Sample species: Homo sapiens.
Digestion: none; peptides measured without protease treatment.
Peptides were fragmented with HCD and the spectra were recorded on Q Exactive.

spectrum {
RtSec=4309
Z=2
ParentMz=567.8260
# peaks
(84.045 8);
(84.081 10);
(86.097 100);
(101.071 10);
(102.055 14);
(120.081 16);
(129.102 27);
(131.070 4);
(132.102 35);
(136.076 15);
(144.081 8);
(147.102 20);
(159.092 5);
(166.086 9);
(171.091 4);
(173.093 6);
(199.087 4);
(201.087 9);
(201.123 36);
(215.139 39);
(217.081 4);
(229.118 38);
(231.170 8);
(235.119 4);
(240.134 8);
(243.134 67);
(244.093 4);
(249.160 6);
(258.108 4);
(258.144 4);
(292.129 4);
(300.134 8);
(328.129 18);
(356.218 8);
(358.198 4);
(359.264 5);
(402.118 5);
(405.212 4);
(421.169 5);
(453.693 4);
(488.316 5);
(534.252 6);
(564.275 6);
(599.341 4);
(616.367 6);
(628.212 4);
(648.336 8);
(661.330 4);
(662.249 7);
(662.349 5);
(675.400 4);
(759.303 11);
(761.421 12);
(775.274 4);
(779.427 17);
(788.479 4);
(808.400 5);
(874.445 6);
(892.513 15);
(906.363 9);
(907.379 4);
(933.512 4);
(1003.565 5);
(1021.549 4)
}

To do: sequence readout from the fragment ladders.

The precursor m/z of 567.8260 at charge 2+ translates to a neutral mass of 1133.637 Da.

Here is the y series, read from the C-terminus and starting from water plus a proton (19.018):
y1 132.102: +113.084 = L/I
y2 231.170: +99.068 = V
y3 359.264: +128.094 = K
y5 616.367: +257.103 = a mass that would fit A + W, or E + Q
y6 779.427: +163.060 = Y
y7 892.513: +113.086 = L/I
y8 1021.549: +129.036 = E
From the last y ion to the whole peptide (MH+): 113.10 = L/I

b ladder from the N-terminus, baseline proton = 1.007:
b2 243.134: +242.127 = a mass that would fit E + L/I, or K + N
b3 356.218: +113.084 = L/I

So far the sequence reads LELY(257.103 Da)KVL, with masses in place of the unread parts. I and L are not distinguished.

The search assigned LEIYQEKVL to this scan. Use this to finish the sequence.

257.103 Da is QE, whose residues add up to 257.101.
Whole peptide: calculated 1133.633 Da, measured 1133.637.

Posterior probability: 99%
Annotated peaks: 132.10 = y1, 231.17 = y2, 359.26 = y3, 616.37 = y5, 779.43 = y6, 892.51 = y7, 1021.55 = y8, 243.13 = b2, 356.22 = b3, 599.34 = y5-NH3, 761.42 = y6-H2O, 215.14 = a2, 240.13 = int. EK-H2O, 258.11 = int. QE, 258.14 = int. EK, 292.13 = int. YQ, 405.21 = int. IYQ, 421.17 = int. YQE, 534.25 = int. EIYQ, 84.05 = immonium E-H2O, 84.08 = immonium K-NH3, 86.10 = immonium L/I, 101.07 = immonium Q, 102.06 = immonium E, 136.08 = immonium Y